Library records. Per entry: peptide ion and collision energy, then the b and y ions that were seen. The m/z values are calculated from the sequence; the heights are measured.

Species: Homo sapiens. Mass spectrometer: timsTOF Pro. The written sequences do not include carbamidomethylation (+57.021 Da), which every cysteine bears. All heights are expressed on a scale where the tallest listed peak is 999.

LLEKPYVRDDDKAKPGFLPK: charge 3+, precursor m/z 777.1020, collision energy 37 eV
244.166; 970 = y2+
493.313; 999 = y9++
658.392; 778 = y6+
923.497; 547 = y16++
1043.570; 672 = b18++
1052.065; 989 = y18++
1100.646; 279 = y10+
1344.679; 557 = b11+

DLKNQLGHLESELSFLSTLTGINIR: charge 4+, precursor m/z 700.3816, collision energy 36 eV
337.203; 418 = y6++
402.246; 277 = y3+
572.352; 328 = y5+
574.807; 210 = b10++
599.315; 358 = b5+
673.399; 999 = y6+
682.844; 334 = b12++
739.386; 294 = b13++
769.420; 214 = b7+
782.902; 244 = b14++
786.483; 157 = y7+
856.436; 307 = b15++
887.531; 224 = y8+
906.479; 157 = b8+
974.563; 140 = y9+
1044.060; 30 = y19++

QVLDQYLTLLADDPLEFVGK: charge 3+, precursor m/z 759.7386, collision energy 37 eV
204.134; 999 = y2+
395.229; 796 = y7++
450.271; 640 = y4+
456.245; 780 = b4+
579.314; 336 = y5+
584.304; 718 = b5+
602.316; 695 = y11++
747.367; 554 = b6+
789.451; 632 = y7+
860.451; 70 = b7+
904.477; 453 = y8+
961.499; 398 = b8+
1019.504; 250 = y9+
1074.583; 336 = b9+
1090.542; 460 = y10+
1203.626; 406 = y11+
1316.710; 445 = y12+

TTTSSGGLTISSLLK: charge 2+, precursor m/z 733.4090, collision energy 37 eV
304.150; 752 = b3+
391.182; 697 = b4+
460.313; 632 = y4+
547.345; 687 = y5+
592.257; 843 = b7+
660.429; 358 = y6+
705.341; 999 = b8+
761.477; 779 = y7+
874.561; 532 = y8+
931.582; 412 = y9+
988.604; 632 = y10+
1006.505; 467 = b11+
1075.636; 935 = y11+
1162.668; 367 = y12+
1263.715; 752 = y13+

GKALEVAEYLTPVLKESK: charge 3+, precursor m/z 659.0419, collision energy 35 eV
234.145; 956 = y2+
363.187; 819 = y3+
400.747; 77 = y7++
451.271; 811 = y8++
598.356; 384 = b6+
604.366; 999 = y5+
669.393; 444 = b7+
689.385; 965 = y12++
703.435; 324 = y6+
798.436; 188 = b8+
800.488; 512 = y7+
901.535; 487 = y8+
961.499; 546 = b9+
1014.619; 470 = y9+
1074.583; 487 = b10+
1177.683; 504 = y10+
1377.762; 77 = y12+

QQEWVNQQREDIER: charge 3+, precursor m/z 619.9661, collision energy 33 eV
417.246; 380 = y3+
594.292; 999 = y9++
643.826; 596 = y10++
661.315; 532 = y5+
736.866; 555 = y11++
777.868; 500 = b12++
801.387; 550 = y12++
865.416; 376 = y13++

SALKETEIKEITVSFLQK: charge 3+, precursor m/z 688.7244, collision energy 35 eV
272.160; 597 = b3+
275.171; 805 = y2+
388.255; 712 = y3+
529.298; 503 = b5+
535.324; 474 = y4+
565.309; 525 = b10++
596.850; 999 = y10++
622.356; 618 = y5+
759.388; 546 = b7+
765.425; 819 = b14++
768.438; 546 = y13++
822.472; 460 = y7+
838.959; 719 = b15++
872.472; 129 = b8+
897.006; 654 = y15++
935.556; 554 = y8+
953.548; 417 = y16++
1064.599; 244 = y9+

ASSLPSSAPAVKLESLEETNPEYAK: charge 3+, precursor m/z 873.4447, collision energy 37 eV
359.193; 675 = b4+
543.277; 196 = b6+
607.309; 734 = y5+
630.309; 658 = b7+
713.383; 709 = b15++
822.399; 487 = y7+
959.494; 589 = y17++
995.012; 999 = y18++
1130.571; 845 = y21++
1538.842; 427 = b16+

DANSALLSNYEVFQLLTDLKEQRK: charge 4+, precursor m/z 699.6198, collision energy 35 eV
303.214; 529 = y2+
401.251; 999 = y6++
431.272; 446 = y3+
459.183; 392 = b5+
509.288; 440 = y8++
560.315; 339 = y4+
565.830; 327 = y9++
572.267; 464 = b6+
622.372; 571 = y10++
685.352; 613 = b7+
686.401; 559 = y11++
688.410; 291 = y5+
759.936; 928 = y12++
801.494; 65 = y6+
809.470; 910 = y13++
873.991; 357 = y14++
886.427; 494 = b9+
916.521; 190 = y7+
955.523; 470 = y15++
1012.544; 488 = y16++
1017.569; 113 = y8+
1056.060; 404 = y17++
1112.602; 351 = y18++
1130.653; 351 = y9+
1518.864; 387 = y12+

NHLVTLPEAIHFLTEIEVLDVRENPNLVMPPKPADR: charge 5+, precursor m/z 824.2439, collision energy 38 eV
365.193; 619 = b3+
390.722; 999 = y7++
464.262; 476 = b4+
565.309; 777 = b5+
678.393; 420 = b6+
683.383; 721 = y6+
686.872; 745 = b12++
743.414; 753 = b13++
780.436; 579 = y7+
858.459; 729 = b15++
911.477; 666 = y8+
975.526; 254 = b9+
1123.629; 238 = y10+

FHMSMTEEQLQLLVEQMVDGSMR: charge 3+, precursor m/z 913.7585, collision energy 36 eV
416.175; 382 = b3+
450.213; 589 = y4+
462.207; 497 = y8++
503.207; 253 = b4+
561.223; 635 = b9++
565.240; 644 = y5+
617.765; 419 = b10++
632.805; 424 = y11++
634.248; 424 = b5+
664.308; 529 = y6+
681.794; 322 = b11++
735.295; 396 = b6+
738.336; 999 = b12++
753.376; 474 = y13++
794.879; 506 = b13++
795.349; 345 = y7+
844.413; 396 = b14++
864.338; 184 = b7+
908.934; 322 = b15++
923.407; 193 = y8+
972.963; 253 = b16++
993.380; 203 = b8+
1038.484; 654 = b17++
1052.450; 769 = y9+
1053.514; 64 = y18++
1088.018; 488 = b18++
1119.034; 359 = y19++
1121.439; 285 = b9+
1151.518; 506 = y10+
1234.523; 124 = b10+
1264.602; 299 = y11+
1362.582; 235 = b11+

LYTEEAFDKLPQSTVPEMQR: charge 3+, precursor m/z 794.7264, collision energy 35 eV
378.202; 334 = b3+
549.261; 392 = b9++
563.261; 89 = y4+
586.790; 566 = y10++
636.288; 98 = b5+
654.330; 361 = b11++
660.313; 999 = y5+
707.325; 366 = b6+
707.380; 299 = y12++
718.359; 299 = b12++
759.382; 348 = y6+
761.875; 397 = b13++
838.427; 602 = y14++
860.429; 94 = y7+
873.946; 201 = y15++
938.467; 326 = y16++
969.420; 375 = b8+
1002.988; 539 = y17++
1053.512; 285 = y18++
1097.515; 152 = b9+
1172.573; 174 = y10+
1210.599; 174 = b10+

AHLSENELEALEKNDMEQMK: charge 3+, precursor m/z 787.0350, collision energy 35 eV
512.234; 598 = y8++
652.305; 384 = b6+
668.815; 874 = y11++
733.337; 633 = y12++
781.348; 999 = b7+
894.432; 80 = b8+
895.365; 285 = y7+
911.422; 571 = y15++
975.943; 633 = y16++
1019.459; 883 = y17++
1023.460; 856 = y8+
1023.474; 696 = b9+
1041.476; 571 = b18++
1076.001; 508 = y18++
1094.511; 616 = b10+
1152.502; 428 = y9+

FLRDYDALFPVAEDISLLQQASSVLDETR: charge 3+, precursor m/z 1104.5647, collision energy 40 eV
405.209; 560 = y3+
497.753; 463 = b8++
520.236; 999 = y4+
619.814; 804 = b10++
633.320; 227 = y5+
732.389; 609 = y6+
819.421; 390 = y7+
826.901; 585 = b14++
830.449; 991 = y15++
883.443; 804 = b15++
906.453; 455 = y8+
977.490; 406 = y9+
988.003; 544 = y18++
1040.043; 853 = b18++
1105.548; 406 = y10+
1141.568; 585 = b9+
1168.102; 512 = b20++
1203.621; 609 = b21++
1233.607; 227 = y11+
1340.187; 601 = b24++